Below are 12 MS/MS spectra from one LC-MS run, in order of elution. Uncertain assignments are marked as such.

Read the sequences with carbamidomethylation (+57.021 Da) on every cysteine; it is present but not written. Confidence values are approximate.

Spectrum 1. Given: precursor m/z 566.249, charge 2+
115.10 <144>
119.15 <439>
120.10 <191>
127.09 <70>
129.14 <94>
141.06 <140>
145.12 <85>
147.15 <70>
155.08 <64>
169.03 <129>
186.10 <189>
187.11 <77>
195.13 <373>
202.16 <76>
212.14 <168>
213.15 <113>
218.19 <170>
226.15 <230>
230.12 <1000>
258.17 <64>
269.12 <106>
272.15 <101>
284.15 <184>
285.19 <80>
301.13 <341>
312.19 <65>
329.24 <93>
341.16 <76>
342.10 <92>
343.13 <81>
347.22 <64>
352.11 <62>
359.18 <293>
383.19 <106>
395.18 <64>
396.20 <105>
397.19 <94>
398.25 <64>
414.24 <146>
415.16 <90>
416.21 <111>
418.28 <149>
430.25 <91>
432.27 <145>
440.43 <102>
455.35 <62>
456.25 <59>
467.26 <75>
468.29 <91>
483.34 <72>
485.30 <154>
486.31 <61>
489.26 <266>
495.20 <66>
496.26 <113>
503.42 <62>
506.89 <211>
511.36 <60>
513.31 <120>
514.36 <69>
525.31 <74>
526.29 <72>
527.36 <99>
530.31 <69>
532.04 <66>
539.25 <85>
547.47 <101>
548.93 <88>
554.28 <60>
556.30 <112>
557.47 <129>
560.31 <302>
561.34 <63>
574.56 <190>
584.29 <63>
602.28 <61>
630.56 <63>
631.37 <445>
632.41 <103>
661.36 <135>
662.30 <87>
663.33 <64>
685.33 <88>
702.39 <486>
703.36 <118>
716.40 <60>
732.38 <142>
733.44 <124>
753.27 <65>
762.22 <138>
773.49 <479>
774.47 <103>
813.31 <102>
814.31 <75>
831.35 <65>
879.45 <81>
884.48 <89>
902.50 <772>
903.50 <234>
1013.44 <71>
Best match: QTDSVANDPQG
Assignment confidence: fairly high
Chemical formula: C44H70N14O21
Intensity explained: 28%
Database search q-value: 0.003
Order taken from the database: Q1-T2, D3-S4, V5-A6, P9-G11
Peak assignments: y2-H2O at 186.10 | a2 at 202.16 | b2-H2O at 212.14 | b2 at 230.12 | y3-NH3 at 284.15 | y3 at 301.13 | b4-H2O at 414.24 | y4 at 416.21 | b4 at 432.27 | b5-H2O or y5-NH3 at 513.31 | y5 at 530.31 | prec-H2O²⁺ at 557.47 | b6 at 602.28 | b7 at 716.40 | b8-H2O at 813.31 | b8 at 831.35 | y9 at 902.50 | y9 isotope at 903.50

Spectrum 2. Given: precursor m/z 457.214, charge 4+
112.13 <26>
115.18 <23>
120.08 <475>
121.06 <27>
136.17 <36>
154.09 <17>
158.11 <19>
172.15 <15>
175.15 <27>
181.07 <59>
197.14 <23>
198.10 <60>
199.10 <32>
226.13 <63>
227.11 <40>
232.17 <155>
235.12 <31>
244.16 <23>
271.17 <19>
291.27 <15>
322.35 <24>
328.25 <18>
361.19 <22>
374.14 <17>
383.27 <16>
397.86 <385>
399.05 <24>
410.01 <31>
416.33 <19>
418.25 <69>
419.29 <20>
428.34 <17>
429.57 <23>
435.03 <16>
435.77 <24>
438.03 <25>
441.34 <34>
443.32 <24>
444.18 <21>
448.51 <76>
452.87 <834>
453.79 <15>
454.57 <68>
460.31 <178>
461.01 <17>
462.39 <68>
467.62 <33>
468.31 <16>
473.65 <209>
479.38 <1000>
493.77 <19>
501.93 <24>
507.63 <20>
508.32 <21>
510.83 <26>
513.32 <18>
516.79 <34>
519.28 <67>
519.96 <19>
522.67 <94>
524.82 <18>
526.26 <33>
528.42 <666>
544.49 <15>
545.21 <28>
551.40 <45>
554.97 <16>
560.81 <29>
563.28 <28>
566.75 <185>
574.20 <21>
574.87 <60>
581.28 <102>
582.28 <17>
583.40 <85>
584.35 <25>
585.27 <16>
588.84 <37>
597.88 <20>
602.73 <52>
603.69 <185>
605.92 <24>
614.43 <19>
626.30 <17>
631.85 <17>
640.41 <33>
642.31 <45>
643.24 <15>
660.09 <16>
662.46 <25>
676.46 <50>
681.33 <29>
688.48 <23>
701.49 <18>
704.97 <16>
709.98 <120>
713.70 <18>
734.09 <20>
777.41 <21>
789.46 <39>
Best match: QDFGGRQNEGRYGEGR
Assignment confidence: high
Chemical formula: C74H112N28O27
Intensity explained: 53%
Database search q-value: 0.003
Order taken from the database: G5-R6, Q7-E9, G10-R11
Peak assignments: immonium F at 120.08 | immonium Y at 136.17 | y1 at 175.15 | y2 at 232.17 | b2 at 244.16 | y3 at 361.19 | y7²⁺ at 397.86 | y4 at 418.25 | y4 isotope at 419.29 | y12³⁺ at 460.31 | y13-H2O³⁺ or y13-NH3³⁺ at 473.65 | y13³⁺ at 479.38 | y14-H2O³⁺ or y14-NH3³⁺ at 522.67 | y14³⁺ at 528.42 | y15³⁺ at 566.75 | y5 at 581.28 | y5 isotope at 582.28 | y10²⁺ at 583.40

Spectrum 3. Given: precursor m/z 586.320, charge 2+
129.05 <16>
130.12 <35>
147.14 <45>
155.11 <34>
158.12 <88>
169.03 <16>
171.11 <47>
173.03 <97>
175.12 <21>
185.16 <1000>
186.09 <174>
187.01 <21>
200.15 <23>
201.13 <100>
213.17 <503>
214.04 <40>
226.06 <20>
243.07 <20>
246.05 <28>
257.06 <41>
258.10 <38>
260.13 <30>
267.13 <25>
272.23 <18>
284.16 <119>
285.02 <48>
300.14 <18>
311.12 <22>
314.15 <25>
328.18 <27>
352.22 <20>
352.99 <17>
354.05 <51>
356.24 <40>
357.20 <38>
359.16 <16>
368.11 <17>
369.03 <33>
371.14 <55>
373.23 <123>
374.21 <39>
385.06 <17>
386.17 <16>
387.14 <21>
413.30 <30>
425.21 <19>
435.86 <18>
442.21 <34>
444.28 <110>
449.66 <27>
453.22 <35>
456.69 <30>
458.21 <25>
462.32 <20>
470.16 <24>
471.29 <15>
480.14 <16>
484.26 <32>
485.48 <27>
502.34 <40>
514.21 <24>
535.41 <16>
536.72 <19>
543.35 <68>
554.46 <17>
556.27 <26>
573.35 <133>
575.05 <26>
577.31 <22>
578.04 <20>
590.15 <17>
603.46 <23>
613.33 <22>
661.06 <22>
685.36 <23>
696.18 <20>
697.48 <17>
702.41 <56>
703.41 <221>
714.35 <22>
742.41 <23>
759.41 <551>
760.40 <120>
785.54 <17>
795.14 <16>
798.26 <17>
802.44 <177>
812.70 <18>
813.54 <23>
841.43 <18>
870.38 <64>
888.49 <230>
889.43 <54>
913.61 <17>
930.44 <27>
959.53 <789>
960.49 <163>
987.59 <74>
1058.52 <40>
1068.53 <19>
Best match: not identified

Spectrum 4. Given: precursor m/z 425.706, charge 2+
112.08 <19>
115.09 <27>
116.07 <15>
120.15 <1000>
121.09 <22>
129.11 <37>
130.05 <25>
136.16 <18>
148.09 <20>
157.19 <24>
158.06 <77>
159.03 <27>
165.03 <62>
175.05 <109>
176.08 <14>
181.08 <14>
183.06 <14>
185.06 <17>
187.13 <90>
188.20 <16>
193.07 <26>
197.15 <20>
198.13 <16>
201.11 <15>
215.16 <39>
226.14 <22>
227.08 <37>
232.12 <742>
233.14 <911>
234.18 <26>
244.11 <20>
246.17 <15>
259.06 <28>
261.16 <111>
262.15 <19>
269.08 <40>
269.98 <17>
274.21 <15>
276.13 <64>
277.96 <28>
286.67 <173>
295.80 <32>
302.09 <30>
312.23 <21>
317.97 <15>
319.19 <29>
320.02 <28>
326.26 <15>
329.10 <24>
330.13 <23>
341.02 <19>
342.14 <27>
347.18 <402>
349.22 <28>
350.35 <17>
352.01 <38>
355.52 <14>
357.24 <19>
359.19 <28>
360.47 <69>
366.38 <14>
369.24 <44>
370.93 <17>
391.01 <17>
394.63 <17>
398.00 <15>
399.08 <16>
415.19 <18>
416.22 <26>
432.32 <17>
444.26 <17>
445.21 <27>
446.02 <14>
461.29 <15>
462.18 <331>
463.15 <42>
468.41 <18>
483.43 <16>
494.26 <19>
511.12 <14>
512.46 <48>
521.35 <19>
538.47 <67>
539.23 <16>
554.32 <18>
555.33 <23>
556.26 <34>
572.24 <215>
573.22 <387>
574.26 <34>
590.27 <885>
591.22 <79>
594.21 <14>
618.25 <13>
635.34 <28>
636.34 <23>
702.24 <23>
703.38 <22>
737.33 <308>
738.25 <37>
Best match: LFQDDGR
Assignment confidence: fairly high
Chemical formula: C36H55N11O13
Intensity explained: 75%
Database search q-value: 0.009
Order taken from the database: none
Peak assignments: immonium F at 120.15 | y1-NH3 at 158.06 | y1 at 175.05 | y2-NH3 at 215.16 | y2 at 232.12 | a2 at 233.14 | b2 at 261.16 | y5-H2O²⁺ at 286.67 | y3 at 347.18 | y4-NH3 at 445.21 | y4 at 462.18 | y4 isotope at 463.15 | y5-H2O at 572.24 | y5-NH3 at 573.22 | y5-NH3 isotope at 574.26 | y5 at 590.27 | y5 isotope at 591.22 | y6 at 737.33 | y6 isotope at 738.25

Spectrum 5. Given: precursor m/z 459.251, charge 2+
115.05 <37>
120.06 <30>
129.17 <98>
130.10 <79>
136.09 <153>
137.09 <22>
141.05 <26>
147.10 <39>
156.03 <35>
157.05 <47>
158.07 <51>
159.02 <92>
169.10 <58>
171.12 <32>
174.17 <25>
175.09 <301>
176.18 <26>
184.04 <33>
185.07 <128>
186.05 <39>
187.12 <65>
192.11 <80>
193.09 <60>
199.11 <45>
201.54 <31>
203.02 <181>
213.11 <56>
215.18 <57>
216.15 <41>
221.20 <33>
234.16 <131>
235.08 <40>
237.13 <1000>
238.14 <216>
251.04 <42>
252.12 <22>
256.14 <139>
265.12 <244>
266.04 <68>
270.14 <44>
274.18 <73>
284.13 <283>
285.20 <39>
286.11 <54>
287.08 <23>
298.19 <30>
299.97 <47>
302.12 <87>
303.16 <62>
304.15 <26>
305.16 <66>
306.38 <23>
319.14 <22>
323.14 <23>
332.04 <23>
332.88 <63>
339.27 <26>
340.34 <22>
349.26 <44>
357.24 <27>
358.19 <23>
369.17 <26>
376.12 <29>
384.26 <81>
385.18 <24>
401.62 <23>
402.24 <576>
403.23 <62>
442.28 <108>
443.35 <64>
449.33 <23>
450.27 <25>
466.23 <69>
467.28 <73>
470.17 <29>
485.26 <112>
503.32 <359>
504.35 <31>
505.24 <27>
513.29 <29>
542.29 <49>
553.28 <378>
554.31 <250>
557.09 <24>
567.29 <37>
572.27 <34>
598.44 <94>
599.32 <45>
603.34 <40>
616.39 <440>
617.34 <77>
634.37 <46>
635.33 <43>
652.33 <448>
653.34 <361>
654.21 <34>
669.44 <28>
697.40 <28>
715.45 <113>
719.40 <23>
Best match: DSVLTPASK
Assignment confidence: high
Chemical formula: C39H68N10O15
Intensity explained: 36%
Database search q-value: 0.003
Order taken from the database: D1-S2
Peak assignments: y1-H2O at 129.17 | y1 at 147.10 | a2 at 175.09 | b2-H2O at 185.07 | b2 at 203.02 | y2 at 234.16 | a3 at 274.18 | b3-H2O at 284.13 | b3 at 302.12 | y3 at 305.16 | y4-H2O at 384.26 | y4 at 402.24 | y4 isotope at 403.23 | y5-H2O at 485.26 | y5 at 503.32 | y5 isotope at 504.35 | y6-H2O at 598.44 | y6 at 616.39 | y6 isotope at 617.34 | y7-H2O at 697.40 | y7 at 715.45

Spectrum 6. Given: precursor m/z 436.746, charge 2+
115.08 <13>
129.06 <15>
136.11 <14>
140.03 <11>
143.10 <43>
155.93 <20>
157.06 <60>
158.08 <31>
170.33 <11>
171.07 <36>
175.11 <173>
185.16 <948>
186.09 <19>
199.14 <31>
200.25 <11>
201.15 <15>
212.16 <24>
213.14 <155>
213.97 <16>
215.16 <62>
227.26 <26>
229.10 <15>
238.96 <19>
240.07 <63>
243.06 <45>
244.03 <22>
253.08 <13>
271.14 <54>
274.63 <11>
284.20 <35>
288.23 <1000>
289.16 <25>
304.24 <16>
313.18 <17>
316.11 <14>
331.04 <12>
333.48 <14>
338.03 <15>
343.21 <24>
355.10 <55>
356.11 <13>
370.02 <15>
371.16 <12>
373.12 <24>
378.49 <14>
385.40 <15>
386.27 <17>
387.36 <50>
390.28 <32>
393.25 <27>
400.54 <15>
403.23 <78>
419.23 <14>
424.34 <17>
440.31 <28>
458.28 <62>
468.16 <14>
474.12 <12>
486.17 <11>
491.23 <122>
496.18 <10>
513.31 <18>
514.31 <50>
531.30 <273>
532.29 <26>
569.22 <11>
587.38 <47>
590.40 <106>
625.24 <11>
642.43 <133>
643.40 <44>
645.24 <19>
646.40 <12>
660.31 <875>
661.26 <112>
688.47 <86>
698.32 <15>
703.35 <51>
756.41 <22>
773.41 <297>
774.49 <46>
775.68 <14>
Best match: SPTEAVIR
Assignment confidence: fairly high
Chemical formula: C37H65N11O13
Intensity explained: 40%
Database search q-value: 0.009
Order taken from the database: E4-A5
Peak assignments: y1 at 175.11 | b2 at 185.16 | y2-NH3 at 271.14 | y2 at 288.23 | y3 at 387.36 | y7²⁺ at 393.25 | y4-H2O at 440.31 | y5 at 587.38 | y6 at 688.47

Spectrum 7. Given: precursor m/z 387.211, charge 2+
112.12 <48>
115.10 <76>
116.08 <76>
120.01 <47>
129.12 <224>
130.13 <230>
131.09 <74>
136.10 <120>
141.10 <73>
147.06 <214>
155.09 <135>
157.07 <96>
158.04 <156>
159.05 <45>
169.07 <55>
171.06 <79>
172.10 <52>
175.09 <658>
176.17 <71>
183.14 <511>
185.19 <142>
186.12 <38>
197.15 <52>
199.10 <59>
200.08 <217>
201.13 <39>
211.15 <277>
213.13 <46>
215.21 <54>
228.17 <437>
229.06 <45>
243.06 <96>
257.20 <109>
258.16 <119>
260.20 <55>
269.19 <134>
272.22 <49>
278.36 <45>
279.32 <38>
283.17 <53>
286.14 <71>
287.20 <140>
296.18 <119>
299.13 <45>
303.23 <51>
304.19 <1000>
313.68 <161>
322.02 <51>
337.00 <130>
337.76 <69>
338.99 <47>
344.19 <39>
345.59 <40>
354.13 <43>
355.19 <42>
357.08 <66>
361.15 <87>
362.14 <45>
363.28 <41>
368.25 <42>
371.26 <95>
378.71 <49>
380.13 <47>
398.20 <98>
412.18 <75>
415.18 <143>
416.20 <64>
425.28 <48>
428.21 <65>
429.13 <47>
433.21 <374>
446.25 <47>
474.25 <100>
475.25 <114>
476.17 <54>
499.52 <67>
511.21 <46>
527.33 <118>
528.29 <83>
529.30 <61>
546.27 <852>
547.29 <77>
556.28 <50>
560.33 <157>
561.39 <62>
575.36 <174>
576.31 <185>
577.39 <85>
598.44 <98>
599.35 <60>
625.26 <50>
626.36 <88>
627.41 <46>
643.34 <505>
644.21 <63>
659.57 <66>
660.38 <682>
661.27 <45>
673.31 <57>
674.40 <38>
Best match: not identified

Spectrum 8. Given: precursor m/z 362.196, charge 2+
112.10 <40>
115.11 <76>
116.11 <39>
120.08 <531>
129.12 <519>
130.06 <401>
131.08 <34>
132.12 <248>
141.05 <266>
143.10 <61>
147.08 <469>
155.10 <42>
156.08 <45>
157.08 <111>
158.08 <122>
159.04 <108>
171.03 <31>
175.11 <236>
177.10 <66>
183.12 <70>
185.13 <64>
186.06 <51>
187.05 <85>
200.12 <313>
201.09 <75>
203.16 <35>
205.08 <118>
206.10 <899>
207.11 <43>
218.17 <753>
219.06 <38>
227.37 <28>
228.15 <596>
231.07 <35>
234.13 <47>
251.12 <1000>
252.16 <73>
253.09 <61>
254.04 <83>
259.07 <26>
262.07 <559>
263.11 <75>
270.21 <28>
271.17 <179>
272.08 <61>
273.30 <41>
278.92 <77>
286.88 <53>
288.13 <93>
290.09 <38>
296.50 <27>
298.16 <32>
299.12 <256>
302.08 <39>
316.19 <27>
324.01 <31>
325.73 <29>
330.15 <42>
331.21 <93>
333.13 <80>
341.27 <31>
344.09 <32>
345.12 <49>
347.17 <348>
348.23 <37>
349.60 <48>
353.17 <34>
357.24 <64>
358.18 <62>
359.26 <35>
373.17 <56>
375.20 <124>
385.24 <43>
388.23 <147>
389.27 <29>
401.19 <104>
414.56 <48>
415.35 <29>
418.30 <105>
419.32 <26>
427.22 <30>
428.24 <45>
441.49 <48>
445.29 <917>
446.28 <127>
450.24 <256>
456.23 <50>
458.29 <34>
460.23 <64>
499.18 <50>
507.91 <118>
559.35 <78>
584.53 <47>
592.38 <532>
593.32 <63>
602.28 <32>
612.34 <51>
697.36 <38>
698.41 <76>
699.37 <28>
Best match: MFGGLAK
Assignment confidence: fairly high
Chemical formula: C33H54N8O8S
Intensity explained: 41%
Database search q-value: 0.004
Order taken from the database: none
Peak assignments: immonium F at 120.08 | y1-H2O at 129.12 | y1 at 147.08 | y2-H2O at 200.12 | y2 at 218.17 | a2 at 251.12 | y3 at 331.21 | b4-H2O at 375.20 | y4 at 388.23 | y4 isotope at 389.27 | y5-NH3 at 428.24 | y5 at 445.29 | y5 isotope at 446.28 | y6 at 592.38 | y6 isotope at 593.32

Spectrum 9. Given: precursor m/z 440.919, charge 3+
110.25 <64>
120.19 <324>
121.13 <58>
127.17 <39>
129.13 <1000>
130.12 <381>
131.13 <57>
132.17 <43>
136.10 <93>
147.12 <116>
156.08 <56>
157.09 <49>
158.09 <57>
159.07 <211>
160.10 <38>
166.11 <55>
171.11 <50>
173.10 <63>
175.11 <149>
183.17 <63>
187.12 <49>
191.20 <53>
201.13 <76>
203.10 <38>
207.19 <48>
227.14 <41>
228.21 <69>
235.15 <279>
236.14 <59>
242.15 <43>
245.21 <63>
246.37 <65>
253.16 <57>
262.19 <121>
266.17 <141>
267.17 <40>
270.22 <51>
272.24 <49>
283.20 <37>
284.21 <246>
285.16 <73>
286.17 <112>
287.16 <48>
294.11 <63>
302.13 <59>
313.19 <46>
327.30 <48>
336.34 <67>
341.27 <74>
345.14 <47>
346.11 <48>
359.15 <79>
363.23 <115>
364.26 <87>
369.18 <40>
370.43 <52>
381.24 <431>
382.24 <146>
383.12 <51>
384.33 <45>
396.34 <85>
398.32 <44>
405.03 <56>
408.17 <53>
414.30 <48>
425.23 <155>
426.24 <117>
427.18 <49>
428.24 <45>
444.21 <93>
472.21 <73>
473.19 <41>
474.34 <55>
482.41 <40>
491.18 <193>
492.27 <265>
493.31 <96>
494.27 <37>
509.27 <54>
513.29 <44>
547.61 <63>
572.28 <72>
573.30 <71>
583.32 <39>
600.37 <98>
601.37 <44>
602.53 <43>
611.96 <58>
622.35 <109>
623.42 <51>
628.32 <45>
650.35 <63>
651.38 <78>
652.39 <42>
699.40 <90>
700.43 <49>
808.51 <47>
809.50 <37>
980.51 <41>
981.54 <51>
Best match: VKLGDWIQPHK
Assignment confidence: high
Chemical formula: C62H97N17O15
Intensity explained: 40%
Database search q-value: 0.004
Order taken from the database: V1-K2
Peak assignments: y1-H2O at 129.13 | y1 at 147.12 | immonium W at 159.07 | b2 at 228.21 | y2-H2O at 266.17 | y2 at 284.21 | b3 at 341.27 | y3-H2O at 363.23 | y3 at 381.24 | y3 isotope at 382.24 | b4 at 398.32 | y8²⁺ or y4-H2O at 491.18 | y4-NH3 at 492.27 | y4-NH3 isotope at 493.31 | y4 at 509.27 | b5 at 513.29 | y5 at 622.35 | y5 isotope at 623.42 | b6 at 699.40 | b6 isotope at 700.43 | y6 at 808.51 | y8 at 980.51

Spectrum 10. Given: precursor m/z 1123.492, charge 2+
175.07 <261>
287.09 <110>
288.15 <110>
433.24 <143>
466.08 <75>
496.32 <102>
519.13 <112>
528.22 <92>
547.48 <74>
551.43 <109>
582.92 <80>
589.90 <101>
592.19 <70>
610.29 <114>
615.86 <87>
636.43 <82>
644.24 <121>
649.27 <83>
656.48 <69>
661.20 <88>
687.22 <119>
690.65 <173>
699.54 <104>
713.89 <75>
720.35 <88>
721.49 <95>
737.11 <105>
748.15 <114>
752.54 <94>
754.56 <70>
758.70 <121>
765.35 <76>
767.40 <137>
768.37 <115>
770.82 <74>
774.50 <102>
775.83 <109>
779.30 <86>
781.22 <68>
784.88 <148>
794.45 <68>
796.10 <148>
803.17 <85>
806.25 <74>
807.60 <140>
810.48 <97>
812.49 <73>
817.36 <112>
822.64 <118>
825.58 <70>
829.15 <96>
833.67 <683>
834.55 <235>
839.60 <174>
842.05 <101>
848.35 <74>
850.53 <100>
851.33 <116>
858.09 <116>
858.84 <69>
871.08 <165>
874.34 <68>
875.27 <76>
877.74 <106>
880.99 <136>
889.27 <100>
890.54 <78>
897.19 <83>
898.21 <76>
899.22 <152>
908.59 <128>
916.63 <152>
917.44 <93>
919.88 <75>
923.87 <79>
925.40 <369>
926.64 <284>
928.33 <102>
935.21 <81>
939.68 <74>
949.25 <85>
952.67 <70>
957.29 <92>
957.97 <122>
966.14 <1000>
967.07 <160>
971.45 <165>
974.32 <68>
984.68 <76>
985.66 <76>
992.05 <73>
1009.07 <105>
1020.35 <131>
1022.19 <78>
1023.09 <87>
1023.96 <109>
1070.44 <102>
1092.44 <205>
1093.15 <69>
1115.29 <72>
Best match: no peptide assigned

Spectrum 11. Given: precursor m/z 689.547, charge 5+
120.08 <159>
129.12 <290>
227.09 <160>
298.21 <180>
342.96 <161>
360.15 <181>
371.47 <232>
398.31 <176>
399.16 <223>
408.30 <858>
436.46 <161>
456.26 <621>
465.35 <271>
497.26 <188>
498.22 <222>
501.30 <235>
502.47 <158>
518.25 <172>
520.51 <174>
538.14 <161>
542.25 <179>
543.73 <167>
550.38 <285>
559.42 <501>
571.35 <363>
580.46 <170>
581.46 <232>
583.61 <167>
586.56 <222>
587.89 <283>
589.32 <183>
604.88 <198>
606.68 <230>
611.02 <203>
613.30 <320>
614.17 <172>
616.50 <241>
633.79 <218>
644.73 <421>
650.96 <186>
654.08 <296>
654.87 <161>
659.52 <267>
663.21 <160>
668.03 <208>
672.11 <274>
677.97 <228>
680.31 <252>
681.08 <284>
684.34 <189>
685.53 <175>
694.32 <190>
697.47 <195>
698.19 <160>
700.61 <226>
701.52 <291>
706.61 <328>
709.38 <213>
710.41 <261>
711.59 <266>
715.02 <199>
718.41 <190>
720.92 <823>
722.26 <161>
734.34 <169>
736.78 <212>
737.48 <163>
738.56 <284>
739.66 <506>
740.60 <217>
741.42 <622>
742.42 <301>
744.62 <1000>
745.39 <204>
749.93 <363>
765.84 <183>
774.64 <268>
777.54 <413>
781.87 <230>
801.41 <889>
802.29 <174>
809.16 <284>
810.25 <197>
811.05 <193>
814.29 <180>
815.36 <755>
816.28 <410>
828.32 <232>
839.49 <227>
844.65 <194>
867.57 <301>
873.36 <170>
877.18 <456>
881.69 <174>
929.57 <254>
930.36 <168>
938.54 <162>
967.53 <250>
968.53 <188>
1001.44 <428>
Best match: NRAAEAAGMELIVHRNPEAEALGINPFDHGSR with an M+1 precursor
Assignment confidence: fairly high
Chemical formula: C146H232N48O47S
Intensity explained: 38%
Order taken from the database: N1-E5, M9-E10, H14-N16, P17-E20, L22-G23, H29-R32
Peak assignments: immonium F at 120.08 | y7²⁺ at 408.30 | y4 at 456.26 | b10²⁺ at 501.30 | b5 at 542.25 | y5 at 571.35 | b6 at 613.30 | b6 isotope at 614.17 | b7 at 684.34 | y19³⁺ at 706.61 | y6 at 718.41 | b20³⁺ at 720.92 | y20³⁺ at 739.66 | b8 at 741.42 | b8 isotope at 742.42 | b21³⁺ at 744.62 | b23³⁺ at 801.41 | y7 at 815.36 | y7 isotope at 816.28 | b16²⁺ at 867.57 | b25³⁺ at 877.18 | y8 at 929.57 | b10 at 1001.44

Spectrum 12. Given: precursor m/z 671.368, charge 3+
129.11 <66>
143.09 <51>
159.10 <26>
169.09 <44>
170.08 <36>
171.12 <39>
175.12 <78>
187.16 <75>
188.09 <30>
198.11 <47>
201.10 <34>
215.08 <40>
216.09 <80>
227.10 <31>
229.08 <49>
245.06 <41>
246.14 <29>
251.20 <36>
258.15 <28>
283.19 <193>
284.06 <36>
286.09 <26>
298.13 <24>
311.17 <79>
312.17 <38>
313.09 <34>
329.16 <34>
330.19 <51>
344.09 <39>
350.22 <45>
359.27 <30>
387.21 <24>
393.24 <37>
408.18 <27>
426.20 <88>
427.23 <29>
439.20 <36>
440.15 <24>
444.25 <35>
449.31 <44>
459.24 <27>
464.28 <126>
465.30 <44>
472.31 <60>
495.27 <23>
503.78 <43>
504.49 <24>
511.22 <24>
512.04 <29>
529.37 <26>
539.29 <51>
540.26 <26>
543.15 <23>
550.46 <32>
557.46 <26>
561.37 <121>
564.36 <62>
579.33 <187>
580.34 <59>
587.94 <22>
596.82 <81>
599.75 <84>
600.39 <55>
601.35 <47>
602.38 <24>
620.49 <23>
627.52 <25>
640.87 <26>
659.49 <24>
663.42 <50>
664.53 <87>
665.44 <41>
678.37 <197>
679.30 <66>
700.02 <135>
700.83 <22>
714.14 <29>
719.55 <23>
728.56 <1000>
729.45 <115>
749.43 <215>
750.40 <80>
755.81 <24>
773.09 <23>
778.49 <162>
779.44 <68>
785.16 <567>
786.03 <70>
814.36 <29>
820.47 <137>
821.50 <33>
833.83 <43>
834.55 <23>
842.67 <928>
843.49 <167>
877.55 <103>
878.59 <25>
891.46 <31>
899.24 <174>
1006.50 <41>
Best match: GGTIDIGAEAGREAIEIAIR
Assignment confidence: high
Chemical formula: C85H146N26O30
Intensity explained: 43%
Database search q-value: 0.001
Order taken from the database: G1-T3, A10-E16, A18-I19
Peak assignments: y1 at 175.12 | b3 at 216.09 | b4 at 329.16 | y3 at 359.27 | b5-H2O at 426.20 | b5-H2O isotope at 427.23 | b5 at 444.25 | y4 at 472.31 | y11²⁺ or y17³⁺ at 599.75 | y12²⁺ at 664.53 | y13²⁺ at 700.02 | y14²⁺ at 728.56 | y15²⁺ at 785.16 | b9 at 814.36 | y16²⁺ at 842.67 | y17²⁺ at 899.24

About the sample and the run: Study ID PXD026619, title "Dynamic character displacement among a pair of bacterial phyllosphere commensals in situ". Organisms in this study: Rhizobium sp. Leaf68 and Sphingomonas sp. Leaf257. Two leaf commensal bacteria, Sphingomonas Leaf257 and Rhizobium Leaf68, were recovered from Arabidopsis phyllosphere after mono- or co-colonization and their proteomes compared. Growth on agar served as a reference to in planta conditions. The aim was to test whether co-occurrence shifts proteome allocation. For digestion, trypsin was used. The fragmentation method was HCD, and the measurements were made on Orbitrap Fusion. Fragments were measured at unit resolution, so match them within 0.5 m/z.